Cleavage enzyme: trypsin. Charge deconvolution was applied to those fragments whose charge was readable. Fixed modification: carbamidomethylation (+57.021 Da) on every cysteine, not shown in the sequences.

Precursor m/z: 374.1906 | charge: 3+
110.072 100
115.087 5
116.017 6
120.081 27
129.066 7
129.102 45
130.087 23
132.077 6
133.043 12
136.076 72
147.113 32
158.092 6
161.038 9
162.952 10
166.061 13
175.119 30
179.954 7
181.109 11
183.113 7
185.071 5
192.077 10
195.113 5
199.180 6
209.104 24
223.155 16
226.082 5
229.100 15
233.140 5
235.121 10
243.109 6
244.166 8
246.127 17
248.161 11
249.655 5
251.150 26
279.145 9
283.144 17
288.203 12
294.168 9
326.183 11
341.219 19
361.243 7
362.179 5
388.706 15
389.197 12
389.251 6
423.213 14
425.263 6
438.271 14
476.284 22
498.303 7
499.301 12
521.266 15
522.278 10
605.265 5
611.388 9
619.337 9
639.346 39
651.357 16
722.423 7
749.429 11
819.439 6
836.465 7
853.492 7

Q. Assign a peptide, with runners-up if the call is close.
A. CIAHYSTLR
Assignment confidence: 0.99
Alternative assignments: none in contention

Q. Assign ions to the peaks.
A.
immonium H: 110.072
a1: 133.043
immonium Y: 136.076
y1-NH3: 158.092
y1: 175.119
a2: 246.127
y2: 288.203
y6 2+: 388.706
y3: 389.251
y4: 476.284
y5: 639.346